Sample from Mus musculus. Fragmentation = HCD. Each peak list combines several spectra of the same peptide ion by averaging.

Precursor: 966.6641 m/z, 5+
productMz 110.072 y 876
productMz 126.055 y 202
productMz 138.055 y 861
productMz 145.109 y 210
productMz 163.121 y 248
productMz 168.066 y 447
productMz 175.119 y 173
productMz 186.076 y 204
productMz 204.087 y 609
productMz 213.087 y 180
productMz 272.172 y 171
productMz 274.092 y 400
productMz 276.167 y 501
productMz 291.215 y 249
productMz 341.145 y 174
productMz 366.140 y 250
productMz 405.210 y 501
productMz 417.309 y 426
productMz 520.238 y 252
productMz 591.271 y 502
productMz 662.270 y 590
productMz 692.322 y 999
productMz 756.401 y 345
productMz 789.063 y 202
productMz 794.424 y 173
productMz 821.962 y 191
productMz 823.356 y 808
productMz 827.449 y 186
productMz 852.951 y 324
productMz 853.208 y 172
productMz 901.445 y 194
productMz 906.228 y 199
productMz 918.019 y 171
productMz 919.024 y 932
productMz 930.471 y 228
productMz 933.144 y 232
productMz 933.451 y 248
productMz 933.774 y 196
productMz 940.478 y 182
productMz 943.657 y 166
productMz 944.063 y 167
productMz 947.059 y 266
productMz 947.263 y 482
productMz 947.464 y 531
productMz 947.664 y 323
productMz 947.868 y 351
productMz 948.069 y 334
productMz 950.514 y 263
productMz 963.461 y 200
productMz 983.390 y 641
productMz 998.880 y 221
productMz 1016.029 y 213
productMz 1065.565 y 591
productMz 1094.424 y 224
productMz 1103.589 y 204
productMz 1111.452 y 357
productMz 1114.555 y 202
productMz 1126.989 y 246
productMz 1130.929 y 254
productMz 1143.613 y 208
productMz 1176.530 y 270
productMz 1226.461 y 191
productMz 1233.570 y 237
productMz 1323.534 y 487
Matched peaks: Imm-H = 110.072 | whole tag = 145.109 | y1 = 175.119 | internal PD = 213.087 | y2 = 276.167 | internal PDQ = 341.145 | y3 = 405.210 | b1 = 417.309 | y4 = 520.238 | y5 = 591.271 | y11++ = 662.270 | y6 = 692.322 | b17+++ = 789.063 | b12-H3PO4++ = 821.962 | y7 = 823.356 | p-H3PO4^5 = 947.059 | p-H3PO4^5 isotope = 947.263 | p-H3PO4^5 2nd isotope = 947.464 | p-H3PO4^5 3rd isotope = 947.664 | b14-H3PO4++ = 950.514 | y8 = 983.390 | b15-H3PO4++ = 1016.029 | b16-H3PO4++ = 1065.565 | y9-NH3 = 1094.424 | y9 = 1111.452 | b16++ = 1114.555 | y18++ = 1126.989 | y19++ = 1176.530 | y10 = 1226.461 | y11 = 1323.534
Match: (+144.10)-K(+144.10)PS(+79.97)ELNGEASK(+144.10)SQEMVHLVNK(+144.10)EPSETPDQC(+57.02)MTADETR
Match probability: 0.45
Also possible: (+144.10)-K(+144.10)PSELNGEASK(+144.10)S(+79.97)QEMVHLVNK(+144.10)EPSETPDQC(+57.02)MTADETR 0.30; (+144.10)-K(+144.10)PSELNGEAS(+79.97)K(+144.10)SQEMVHLVNK(+144.10)EPSETPDQC(+57.02)MTADETR 0.25
The fragments leave the site open.
Taxon: Mus musculus